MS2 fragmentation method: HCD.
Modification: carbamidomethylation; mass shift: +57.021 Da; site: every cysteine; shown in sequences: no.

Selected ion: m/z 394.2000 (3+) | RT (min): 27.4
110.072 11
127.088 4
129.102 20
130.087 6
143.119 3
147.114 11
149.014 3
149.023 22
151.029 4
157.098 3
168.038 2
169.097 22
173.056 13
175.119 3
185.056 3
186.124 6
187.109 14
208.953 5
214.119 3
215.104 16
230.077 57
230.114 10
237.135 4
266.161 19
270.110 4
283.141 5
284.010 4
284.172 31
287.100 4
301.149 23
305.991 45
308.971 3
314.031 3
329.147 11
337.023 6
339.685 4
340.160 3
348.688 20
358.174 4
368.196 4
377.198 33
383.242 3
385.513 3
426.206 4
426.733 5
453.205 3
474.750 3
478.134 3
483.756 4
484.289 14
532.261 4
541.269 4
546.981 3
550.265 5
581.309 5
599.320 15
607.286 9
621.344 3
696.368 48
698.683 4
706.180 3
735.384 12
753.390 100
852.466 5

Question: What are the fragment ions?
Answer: 147.114 is y1, 284.172 is y2, 383.242 is y3, 484.289 is y4, 599.320 is y5, 696.368 is y6, 348.688 is y6 2+, 753.390 is y7, 377.198 is y7 2+, 852.466 is y8, 426.733 is y8 2+, 483.756 is y10 2+, 541.269 is y11 2+, 215.104 is b2, 329.147 is b4, 129.102 is y1-H2O, 130.087 is y1-NH3, 266.161 is y2-H2O, 581.309 is y5-H2O, 339.685 is y6-H2O 2+, 735.384 is y7-H2O, 368.196 is y7-H2O 2+, 474.750 is y10-H2O 2+, 532.261 is y11-H2O 2+, 187.109 is a2, 301.149 is a4, 157.098 is GV internal, 173.056 is DG internal, 214.119 is GGV internal, 230.077 is DGG internal, 237.135 is VH internal, 270.110 is GPD internal, 550.265 is PDTVH internal, 110.072 is imm. H

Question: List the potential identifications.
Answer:
1) VDGGVGPDTVHK	highly likely, 90%

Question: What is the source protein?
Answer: Ribulose-phosphate 3-epimerase (RPE, Q96AT9), residues 174 to 185.

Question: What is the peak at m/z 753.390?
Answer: At m/z 753.390: y7, corresponding to the last 7 residues (GPDTVHK), charge 1+.